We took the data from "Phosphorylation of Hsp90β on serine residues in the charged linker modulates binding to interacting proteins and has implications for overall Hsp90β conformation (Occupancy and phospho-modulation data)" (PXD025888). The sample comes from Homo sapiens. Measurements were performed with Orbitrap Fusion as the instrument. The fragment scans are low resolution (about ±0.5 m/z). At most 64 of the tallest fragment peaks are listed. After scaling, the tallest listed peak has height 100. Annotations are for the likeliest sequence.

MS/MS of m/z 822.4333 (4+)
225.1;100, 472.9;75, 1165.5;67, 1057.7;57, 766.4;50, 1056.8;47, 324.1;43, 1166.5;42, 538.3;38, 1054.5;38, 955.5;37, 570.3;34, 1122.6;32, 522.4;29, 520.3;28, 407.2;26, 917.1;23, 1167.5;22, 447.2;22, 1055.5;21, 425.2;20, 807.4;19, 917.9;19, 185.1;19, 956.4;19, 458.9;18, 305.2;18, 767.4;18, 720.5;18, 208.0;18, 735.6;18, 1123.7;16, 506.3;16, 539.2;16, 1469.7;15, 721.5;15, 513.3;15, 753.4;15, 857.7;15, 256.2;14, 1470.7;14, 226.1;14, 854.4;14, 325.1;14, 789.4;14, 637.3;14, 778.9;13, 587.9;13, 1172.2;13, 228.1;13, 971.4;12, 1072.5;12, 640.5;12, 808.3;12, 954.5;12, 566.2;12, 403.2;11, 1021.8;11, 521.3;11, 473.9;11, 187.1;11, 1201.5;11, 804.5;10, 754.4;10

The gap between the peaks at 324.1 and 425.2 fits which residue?
The step is 101.1; threonine (T) has residue mass 101.0 and matches it.

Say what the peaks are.
y5 (513.3); y6 +G (570.3); y8 +PV (766.4); y10 +ST (954.5); y12 +PN (1165.5); y15 +PAK[+8.0142] (1469.7); y15^2 (735.6); y16^2 +S (778.9); y22^2 (1056.8); y23^2 +M (1122.6); y24^2 +V (1172.2); y31^3 (1021.8); b2 +SH (225.1); b3 +V (324.1); b4 +T (425.2); b5 +I (538.3); b8 +PTA (807.4); b9^2 +H (472.9); b10^2 +V (522.4); b11^2 +M (587.9); b4-H2O (407.2); b5-H2O (520.3); b8-H2O (789.4); b5-H2O isotope (521.3); b5 isotope (539.2); y8 isotope (767.4); b8 isotope (808.3); y12 isotope (1166.5); y15 isotope (1470.7)

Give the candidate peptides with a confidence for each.
#1 SHVTIPTAHVMPSTLGTSPAK[+8.0142]PNSTPVGPSSSK[+8.0142] [high]

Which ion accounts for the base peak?
The ion observed at m/z 225.1 is b2. It represents the first 2 residues (SH), charge 1+.

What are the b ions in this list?
b2, b3, b4, b5, b8, b9, b10 and b11.

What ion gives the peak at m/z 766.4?
m/z: 766.4 | Ion: y8 | Description: the last 8 residues (PVGPSSSK), charge 1+

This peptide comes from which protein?
Centrosomal protein of 85 kDa (CEP85, Q6P2H3), residues 85 to 117.